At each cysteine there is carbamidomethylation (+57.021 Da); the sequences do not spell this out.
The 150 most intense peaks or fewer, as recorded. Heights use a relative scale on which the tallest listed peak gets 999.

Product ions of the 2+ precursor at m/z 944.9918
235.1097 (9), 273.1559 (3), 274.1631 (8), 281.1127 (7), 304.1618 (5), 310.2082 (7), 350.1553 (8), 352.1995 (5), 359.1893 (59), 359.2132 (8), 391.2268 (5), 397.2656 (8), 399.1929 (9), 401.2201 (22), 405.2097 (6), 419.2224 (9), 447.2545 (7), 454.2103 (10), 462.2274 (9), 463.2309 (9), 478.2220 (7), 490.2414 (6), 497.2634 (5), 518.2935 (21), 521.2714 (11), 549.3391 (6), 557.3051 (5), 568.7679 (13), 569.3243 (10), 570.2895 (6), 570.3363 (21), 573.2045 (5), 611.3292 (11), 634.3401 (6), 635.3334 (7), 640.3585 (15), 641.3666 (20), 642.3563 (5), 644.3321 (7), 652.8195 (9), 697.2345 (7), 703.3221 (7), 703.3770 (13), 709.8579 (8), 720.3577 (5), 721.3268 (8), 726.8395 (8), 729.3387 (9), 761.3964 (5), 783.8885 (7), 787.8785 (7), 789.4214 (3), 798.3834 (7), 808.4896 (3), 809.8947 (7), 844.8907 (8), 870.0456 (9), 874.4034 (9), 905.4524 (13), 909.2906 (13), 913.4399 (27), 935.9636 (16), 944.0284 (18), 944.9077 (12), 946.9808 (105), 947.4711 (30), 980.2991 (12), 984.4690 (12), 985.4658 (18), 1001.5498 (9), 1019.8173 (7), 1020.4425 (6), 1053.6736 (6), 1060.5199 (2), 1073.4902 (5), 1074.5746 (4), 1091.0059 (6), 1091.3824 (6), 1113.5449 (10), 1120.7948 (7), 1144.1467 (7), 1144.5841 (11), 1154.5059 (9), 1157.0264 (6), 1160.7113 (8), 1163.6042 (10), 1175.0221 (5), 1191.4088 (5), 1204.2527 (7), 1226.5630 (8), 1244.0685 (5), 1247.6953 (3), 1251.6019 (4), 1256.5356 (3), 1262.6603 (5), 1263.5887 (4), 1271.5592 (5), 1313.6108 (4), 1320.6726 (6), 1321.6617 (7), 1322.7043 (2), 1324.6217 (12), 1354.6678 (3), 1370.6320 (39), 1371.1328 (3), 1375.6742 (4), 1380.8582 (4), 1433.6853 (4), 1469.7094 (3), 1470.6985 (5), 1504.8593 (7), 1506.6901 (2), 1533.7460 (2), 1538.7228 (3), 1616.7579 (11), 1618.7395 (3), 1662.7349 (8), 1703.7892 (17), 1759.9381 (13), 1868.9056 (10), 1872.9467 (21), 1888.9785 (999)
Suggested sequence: EGFREEIQFIAPIPDK
Posterior probability: 0.90
Calculated mass: 1887.9731 Da; Mass error: -2.1 ppm; Backbone bonds with an ion: 5 of 15; Protein: Synemin (Synm, Q70IV5); Taxon: Mus musculus; Order not fixed by the main ion series: E1-R4, E5-F9, P12-I13, P14-K16
Ions assigned: {"359.19": "y3", "490.24": "b4", "568.77": "b9 2+", "569.32": "y5", "640.36": "y6"}

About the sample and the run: Material from Mus musculus was analysed. Sample conditions: material: sperm from caudal epididymis; time: 8 weeks old; multiplexed genotypes: Tmem232 knockout and wild type. The proteins underwent trypsin digestion. Instrument = timsTOF Pro. The peak lists were processed by MaxQuant, which moves fragments of known charge to their 1+ m/z.